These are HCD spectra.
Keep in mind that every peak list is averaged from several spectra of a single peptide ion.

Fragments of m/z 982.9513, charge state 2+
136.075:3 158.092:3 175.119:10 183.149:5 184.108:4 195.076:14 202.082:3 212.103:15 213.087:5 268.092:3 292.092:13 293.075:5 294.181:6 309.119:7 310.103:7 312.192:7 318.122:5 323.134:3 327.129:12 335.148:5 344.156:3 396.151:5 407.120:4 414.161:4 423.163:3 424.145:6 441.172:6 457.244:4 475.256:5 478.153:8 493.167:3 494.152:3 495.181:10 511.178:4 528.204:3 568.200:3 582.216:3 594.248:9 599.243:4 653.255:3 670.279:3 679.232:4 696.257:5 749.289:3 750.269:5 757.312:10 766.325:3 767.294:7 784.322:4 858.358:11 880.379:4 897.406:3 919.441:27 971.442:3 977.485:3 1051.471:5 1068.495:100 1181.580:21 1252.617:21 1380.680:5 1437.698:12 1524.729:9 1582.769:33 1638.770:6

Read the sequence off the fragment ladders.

Since the precursor at m/z 982.9513 has charge 2+, its neutral mass is 1963.888 Da.

y series from the C-terminal end, starting value H2O + H+ (19.018):
y1 175.119: +156.101 = R
y(n) 335.148: +160.029 = perhaps C + G (order unknown)
y(n) 495.181: +160.033 = perhaps C + G (order unknown)
y(n) 594.248: +99.067 = V
y(n) 757.312: +163.064 = Y
y(n) 858.358: +101.046 = T
y(n) 971.442: +113.084 = L/I
y(n) 1068.495: +97.053 = P
y(n) 1181.580: +113.085 = L/I
y(n) 1252.617: +71.037 = A
y(n) 1380.680: +128.063 = Q
y(n) 1437.698: +57.018 = G
y(n) 1524.729: +87.031 = S
y(n) 1638.770: +114.041 = N
From: last y ion; to: whole peptide (MH+); difference: 326.13 = a mass that would fit Y + Y

From the N-terminus, the b series, with one proton (1.007) as its origin:
b2 212.103: +211.096 = perhaps N + P (order unknown)
b3 327.129: +115.026 = D
b4 441.172: +114.043 = N
b5 528.204: +87.032 = S
b(n) 784.322: +256.118 = a mass that would fit Q + Q
b(n) 897.406: +113.084 = L/I

That gives {211.096}DNSGQALPLTYV{160.033}{160.029}R; these steps do not settle the rest. Any L could be I.

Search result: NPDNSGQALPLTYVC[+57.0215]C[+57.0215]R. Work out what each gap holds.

NP weighs 211.096, for the gap of 211.096.
C[+57.0215] weighs 160.031, for the gap of 160.033.
C[+57.0215] weighs 160.031, for the gap of 160.029.
Total: 1963.888 Da calculated, 1963.888 Da from the precursor.

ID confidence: 99%
Fragment ions:
136.075 → immonium Y
158.092 → y(1)-NH3
175.119 → y(1)
184.108 → a(2)
195.076 → b(2)-NH3
202.082 → int. NS
212.103 → b(2)
213.087 → int. PD
294.181 → int. PLT-H2O
309.119 → b(3)-H2O
310.103 → b(3)-NH3
312.192 → int. PLT
318.122 → y(2)-NH3
327.129 → b(3)
335.148 → y(2)
344.156 → int. SGQA
414.161 → int. PDNS
423.163 → b(4)-H2O
424.145 → b(4)-NH3
441.172 → b(4)
475.256 → int. PLTY
478.153 → y(3)-NH3
495.181 → y(3)
511.178 → b(5)-NH3
528.204 → b(5)
568.200 → b(6)-NH3
594.248 → y(4)
599.243 → int. PDNSGQ
696.257 → b(7)-NH3
757.312 → y(5)
767.294 → b(8)-NH3
784.322 → b(8)
858.358 → y(6)
880.379 → b(9)-NH3
897.406 → b(9)
971.442 → y(7)
1051.471 → y(8)-NH3
1068.495 → y(8)
1181.580 → y(9)
1252.617 → y(10)
1380.680 → y(11)
1437.698 → y(12)
1524.729 → y(13)
1638.770 → y(14)